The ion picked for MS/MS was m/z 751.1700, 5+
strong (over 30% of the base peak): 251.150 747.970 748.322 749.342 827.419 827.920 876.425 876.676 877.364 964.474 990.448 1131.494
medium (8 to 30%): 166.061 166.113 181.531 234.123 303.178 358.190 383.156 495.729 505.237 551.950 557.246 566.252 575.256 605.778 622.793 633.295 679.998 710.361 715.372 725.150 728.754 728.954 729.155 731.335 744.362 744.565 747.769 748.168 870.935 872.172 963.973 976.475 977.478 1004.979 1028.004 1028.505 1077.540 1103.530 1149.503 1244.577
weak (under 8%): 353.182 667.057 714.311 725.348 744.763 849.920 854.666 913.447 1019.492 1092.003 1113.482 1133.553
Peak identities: y2²⁺ = 166.113 | y13²⁺ = 710.361 | y15²⁺ = 827.419 | y15³⁺ = 551.950 | y16²⁺ = 870.935 | y17²⁺ = 963.973 | y18²⁺ = 1028.004 | y19²⁺ = 1077.540 | b2 = 251.150 | b10²⁺ = 605.778 | b15²⁺ = 913.447 | y18-NH3²⁺ = 1019.492 | b4-H2O²⁺ = 234.123 | precursor-NH3⁵⁺ = 747.769 | precursor-NH3⁵⁺ isotope = 747.970 | precursor-NH3⁵⁺ 2nd isotope = 748.168 | y15²⁺ isotope = 827.920 | y17²⁺ isotope = 964.474 | y18²⁺ isotope = 1028.505
Peptide: LHSFESHKDEIFQVQWSPHNETILASSGTDRR
ID confidence: fairly confident
Runners-up: nothing close
Mods: none
Calculated mass: 3750.8139 Da
Backbone bonds with an ion: 9 of 31
Species: Homo sapiens
Order not shown by the fragments: L1-H2, S3-E10, I11-Q13, P18-H19, N20-D30
Probably mixed in: QQIESYPTDSILEDQSDQR/3 at m/z 751.35, with y2 = 303.178 | y4 = 505.237 | y5 = 633.295 | y6 = 748.322 | b6 = 749.342 | y7 = 877.364 | y8 = 990.448 | y9 = 1103.530 | b10 = 1149.503

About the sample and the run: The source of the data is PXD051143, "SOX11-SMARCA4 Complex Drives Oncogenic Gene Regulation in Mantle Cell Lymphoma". The sample was prepared from Homo sapiens. Experimental condition: strain: JVM2; material: nuclear protein extract; genotype: BioID2-SOX11 fusion; treatment: doxycycline 0.1 ug/mL and biotin 50 uM; time: 24 h; extract: streptavidin pull-down of biotinylated proteins. The proteins underwent trypsin digestion. How were the spectra acquired? On Orbitrap Fusion Lumos, using HCD.